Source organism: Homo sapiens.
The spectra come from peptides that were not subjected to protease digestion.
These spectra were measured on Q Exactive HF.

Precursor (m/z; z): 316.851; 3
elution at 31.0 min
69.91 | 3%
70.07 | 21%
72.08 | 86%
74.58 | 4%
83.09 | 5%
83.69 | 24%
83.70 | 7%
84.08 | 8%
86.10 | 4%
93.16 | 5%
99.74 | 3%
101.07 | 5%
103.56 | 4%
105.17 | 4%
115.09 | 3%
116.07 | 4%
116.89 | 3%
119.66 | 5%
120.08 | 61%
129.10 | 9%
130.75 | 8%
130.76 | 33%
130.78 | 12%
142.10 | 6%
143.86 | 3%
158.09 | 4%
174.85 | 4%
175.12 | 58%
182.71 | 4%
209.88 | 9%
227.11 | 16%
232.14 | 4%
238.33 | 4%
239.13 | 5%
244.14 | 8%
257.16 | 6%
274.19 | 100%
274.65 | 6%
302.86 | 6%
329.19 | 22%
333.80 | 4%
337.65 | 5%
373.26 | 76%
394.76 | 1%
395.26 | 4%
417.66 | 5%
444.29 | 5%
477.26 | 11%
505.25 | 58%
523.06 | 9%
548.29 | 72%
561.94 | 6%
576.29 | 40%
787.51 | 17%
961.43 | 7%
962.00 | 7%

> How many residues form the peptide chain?
A total of 9 residues.

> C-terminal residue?
It is arginine (R).

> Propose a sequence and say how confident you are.
1. SRFGGAVVR, probability 99%

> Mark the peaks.
y(2) = 274.19 | immonium V = 72.08 | y(3) = 373.26 | a(6) = 548.29 | immonium F = 120.08 | y(1) = 175.12 | b(5) = 505.25 | b(6) = 576.29 | b(2)-NH3 = 227.11 | a(5) = 477.26 | b(2) = 244.14 | y(2)-NH3 = 257.16 | y(4) = 444.29 | y(1)-NH3 = 158.09

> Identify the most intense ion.
m/z 274.19 is labelled y(2), which refers to the last 2 residues (VR), charge 1+.

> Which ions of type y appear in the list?
y1, y2, y3 and y4.

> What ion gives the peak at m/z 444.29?
m/z 444.29 is due to y(4), that is, the last 4 residues (AVVR), charge 1+.